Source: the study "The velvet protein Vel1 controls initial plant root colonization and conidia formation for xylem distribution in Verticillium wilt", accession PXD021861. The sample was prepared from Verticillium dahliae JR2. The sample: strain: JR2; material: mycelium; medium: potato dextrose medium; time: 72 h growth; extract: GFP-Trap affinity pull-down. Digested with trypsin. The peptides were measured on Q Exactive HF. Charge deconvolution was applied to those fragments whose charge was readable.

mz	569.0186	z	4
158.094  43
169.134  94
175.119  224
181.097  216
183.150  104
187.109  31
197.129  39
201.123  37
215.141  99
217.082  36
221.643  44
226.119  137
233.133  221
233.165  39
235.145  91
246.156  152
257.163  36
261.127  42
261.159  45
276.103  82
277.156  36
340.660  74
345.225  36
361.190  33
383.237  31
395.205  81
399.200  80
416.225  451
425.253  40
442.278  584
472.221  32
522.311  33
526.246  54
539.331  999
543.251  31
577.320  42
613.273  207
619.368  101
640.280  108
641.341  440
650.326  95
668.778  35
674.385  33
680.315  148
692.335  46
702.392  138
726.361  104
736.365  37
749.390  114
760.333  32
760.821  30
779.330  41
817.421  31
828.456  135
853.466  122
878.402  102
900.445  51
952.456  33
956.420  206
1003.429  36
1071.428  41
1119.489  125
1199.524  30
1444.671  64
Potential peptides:
#1 RDAEAHFEYLDDGLPQPGSR (confidence 90%)
Mass error: -2.5 ppm; Intensity explained: 28%; Residues the ladder does not order: R1-E4, F7-E8, L10-G13, P15-Q16, P17-S19
Peak labels:
y1+ 175.119
y4+ 416.225
y6+ 641.341
b4+ 472.221
b5+ 543.251
b6+ 680.315
b6++ 340.660
b8+ 956.420
b9+ 1119.489
b13++ 760.333
y1-NH3+ 158.094
y4-NH3+ 399.200
y12-H2O++ 650.326